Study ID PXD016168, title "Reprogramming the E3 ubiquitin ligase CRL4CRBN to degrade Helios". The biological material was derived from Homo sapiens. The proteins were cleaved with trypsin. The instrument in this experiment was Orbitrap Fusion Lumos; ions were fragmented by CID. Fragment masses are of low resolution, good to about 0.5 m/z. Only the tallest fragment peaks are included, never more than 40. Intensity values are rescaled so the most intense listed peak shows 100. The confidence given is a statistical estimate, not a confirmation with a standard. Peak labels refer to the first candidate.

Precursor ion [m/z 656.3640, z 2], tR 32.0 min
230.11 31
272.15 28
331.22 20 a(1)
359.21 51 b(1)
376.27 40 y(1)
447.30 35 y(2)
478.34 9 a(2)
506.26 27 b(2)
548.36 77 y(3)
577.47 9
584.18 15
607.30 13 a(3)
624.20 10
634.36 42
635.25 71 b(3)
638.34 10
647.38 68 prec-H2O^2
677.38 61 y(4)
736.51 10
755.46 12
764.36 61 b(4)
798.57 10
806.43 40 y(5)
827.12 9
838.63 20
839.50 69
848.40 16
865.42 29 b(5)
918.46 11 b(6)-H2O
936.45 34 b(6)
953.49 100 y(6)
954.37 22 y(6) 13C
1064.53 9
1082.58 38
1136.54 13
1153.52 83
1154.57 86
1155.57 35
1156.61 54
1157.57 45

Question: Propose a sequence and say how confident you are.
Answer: (+229.16)-EFEETAK(+229.16) (confident)

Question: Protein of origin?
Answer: Baculoviral IAP repeat-containing protein 5 (BIRC5, O15392), residues 123 to 129.

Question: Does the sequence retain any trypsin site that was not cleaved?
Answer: No missed sites.

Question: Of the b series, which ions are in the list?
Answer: b1, b2, b3, b4, b5 and b6.

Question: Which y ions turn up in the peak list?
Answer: y1, y2, y3, y4, y5 and y6.